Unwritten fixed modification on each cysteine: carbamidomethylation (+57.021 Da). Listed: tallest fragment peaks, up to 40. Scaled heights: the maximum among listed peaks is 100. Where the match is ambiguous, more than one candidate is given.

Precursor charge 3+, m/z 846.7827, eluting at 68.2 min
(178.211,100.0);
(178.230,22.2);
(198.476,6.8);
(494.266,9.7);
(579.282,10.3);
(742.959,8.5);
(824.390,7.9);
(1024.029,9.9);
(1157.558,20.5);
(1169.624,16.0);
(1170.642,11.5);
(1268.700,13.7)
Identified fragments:
- 579.282: b12++
- 824.390: b9
- 1157.558: b12
- 1169.624: y9
- 1268.700: y10
Top hit: VGSHITGGDIYGIVSENSLIK(gg)HK, 0.60 / anything else, 0.40

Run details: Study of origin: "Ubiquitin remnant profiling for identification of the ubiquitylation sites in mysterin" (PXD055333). Sample origin: Homo sapiens. Sample conditions: strain: HEK293T; material: cells; genotype: mysterin wild type overexpression; extract: K-ε-GG ubiquitin remnant peptide enrichment. The peptides result from digestion with trypsin. The fragmentation method was HCD, and the measurements were made on Orbitrap Fusion Lumos.